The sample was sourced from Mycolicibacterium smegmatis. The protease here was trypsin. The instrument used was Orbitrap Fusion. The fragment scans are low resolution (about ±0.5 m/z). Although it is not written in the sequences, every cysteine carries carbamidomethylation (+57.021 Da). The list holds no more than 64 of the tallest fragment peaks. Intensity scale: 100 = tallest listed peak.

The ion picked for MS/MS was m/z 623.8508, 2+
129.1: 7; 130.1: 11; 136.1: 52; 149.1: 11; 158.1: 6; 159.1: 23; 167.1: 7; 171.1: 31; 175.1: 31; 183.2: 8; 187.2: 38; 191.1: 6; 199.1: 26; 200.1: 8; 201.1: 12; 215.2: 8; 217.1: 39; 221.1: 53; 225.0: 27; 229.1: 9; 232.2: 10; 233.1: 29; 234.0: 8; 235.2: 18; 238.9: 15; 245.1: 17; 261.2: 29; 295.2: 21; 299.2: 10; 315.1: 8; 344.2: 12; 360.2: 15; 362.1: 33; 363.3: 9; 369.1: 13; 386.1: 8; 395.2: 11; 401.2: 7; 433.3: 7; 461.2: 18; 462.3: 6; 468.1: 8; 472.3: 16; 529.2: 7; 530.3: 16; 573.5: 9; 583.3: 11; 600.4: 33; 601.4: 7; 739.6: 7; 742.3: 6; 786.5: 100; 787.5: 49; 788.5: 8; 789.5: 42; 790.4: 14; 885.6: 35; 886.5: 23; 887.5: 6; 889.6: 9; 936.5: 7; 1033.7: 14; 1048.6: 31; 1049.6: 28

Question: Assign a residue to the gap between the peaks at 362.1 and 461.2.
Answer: The gap amounts to 99.1; the matching residue is valine (V) at residue mass 99.1.

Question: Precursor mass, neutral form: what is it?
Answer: 1245.687 Da, where the mass equals 2 times (m/z − 1.00728).

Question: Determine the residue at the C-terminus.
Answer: R, that is, arginine.

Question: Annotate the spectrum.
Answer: 175.1 (y1 +R); 401.2 (y3 +LI); 472.3 (y4 +A); 600.4 (y5 +Q); 786.5 (y6 +W); 885.6 (y7 +V); 1048.6 (y8 +Y); 573.5 (y9++ +P); 199.1 (b2 +TP); 362.1 (b3 +Y); 461.2 (b4 +V); 158.1 (y1-NH3); 344.2 (b3-H2O); 171.1 (a2); 433.3 (a4); 136.1 (immonium Y); 159.1 (immonium W); 363.3 (b3 isotope); 462.3 (b4 isotope); 601.4 (y5 isotope); 787.5 (y6 isotope); 886.5 (y7 isotope)

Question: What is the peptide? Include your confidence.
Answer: TPYVWQALIR
Probability correct: 99%
Runners-up: none

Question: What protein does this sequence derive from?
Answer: Glucosidase (MSMEG_0502, A0QPS6), residues 13 to 22.

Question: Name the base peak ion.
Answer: m/z 786.5 is labelled y6, which refers to the last 6 residues (WQALIR), charge 1+.

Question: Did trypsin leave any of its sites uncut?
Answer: Missed sites: 0.